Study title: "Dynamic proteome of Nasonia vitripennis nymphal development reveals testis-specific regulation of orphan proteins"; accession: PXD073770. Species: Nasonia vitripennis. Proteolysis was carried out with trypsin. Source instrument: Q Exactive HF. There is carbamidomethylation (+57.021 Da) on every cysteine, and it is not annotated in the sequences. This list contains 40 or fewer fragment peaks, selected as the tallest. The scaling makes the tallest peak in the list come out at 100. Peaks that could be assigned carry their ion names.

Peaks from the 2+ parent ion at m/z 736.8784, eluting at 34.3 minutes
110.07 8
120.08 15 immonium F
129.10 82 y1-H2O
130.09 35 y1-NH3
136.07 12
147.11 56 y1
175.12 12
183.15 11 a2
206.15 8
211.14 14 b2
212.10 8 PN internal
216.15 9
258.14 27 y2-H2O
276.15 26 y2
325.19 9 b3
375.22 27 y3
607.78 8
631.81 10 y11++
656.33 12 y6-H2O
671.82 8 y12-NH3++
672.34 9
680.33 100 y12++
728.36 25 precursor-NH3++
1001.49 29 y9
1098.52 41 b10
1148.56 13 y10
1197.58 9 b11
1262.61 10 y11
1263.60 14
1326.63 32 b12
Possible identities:
1. LPNFGNRPSDVEK [very high]
PTMs: none; Monoisotopic mass: 1471.7419 Da; Error: +0.2 ppm; Backbone bonds with an ion: 7 of 12; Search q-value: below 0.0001; Source protein: NADP-dependent oxidoreductase domain-containing protein (A0A7M7J2H6); Protein positions: 105-117; Species: Nasonia vitripennis; Measured neutral mass: 1471.742 Da